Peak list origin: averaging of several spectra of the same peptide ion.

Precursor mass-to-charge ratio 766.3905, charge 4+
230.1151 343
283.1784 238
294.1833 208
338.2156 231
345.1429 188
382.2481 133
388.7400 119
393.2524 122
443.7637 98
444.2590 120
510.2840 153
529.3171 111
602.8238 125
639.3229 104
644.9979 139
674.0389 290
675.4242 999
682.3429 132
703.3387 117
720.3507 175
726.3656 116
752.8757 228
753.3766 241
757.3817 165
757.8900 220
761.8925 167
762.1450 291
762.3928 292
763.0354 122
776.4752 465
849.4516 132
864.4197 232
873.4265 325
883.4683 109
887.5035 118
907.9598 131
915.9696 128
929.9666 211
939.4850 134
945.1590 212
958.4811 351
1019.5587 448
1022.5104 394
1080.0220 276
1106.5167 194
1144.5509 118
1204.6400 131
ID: TQDATHGNSLSHRVPGSIGQN[Deamidated]QTPGKVFK
Estimated probability: 99%
Modifications: deamidation on N21 | Elemental formula: C130H208N42O44 | Calculated monoisotopic mass: 3061.5330 Da | Bond coverage: 14 of 28 | From protein: Large ribosomal subunit protein uL3 (rplC, P60438) | Protein's organism: Escherichia coli
Annotation:
  230.1151 b2
  283.1784 int. PGK
  294.1833 y2
  338.2156 y6 2+
  345.1429 b3
  382.2481 int. PGKV
  388.7400 y7 2+
  393.2524 y3
  443.7637 y8-H2O 2+
  444.2590 y8-NH3 2+
  510.2840 y9 2+
  529.3171 int. PGKVF
  602.8238 y11 2+
  639.3229 b19 3+
  675.4242 y6
  703.3387 b13 2+
  720.3507 b21 3+
  752.8757 b14 2+
  753.3766 b14 2+ 13C
  761.8925 precursor-H2O 4+
  762.1450 precursor-NH3 4+
  762.3928 precursor-NH3 4+ 13C
  763.0354 b22 3+
  776.4752 y7
  849.4516 y24 3+
  864.4197 b17-H2O 2+
  873.4265 b17 2+
  887.5035 y8-NH3
  929.9666 b18 2+
  945.1590 y27 3+
  958.4811 b19 2+
  1019.5587 y9
  1022.5104 b20 2+
  1080.0220 b21 2+
  1204.6400 y11

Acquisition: This one is from Escherichia coli. Fragmentation type: HCD.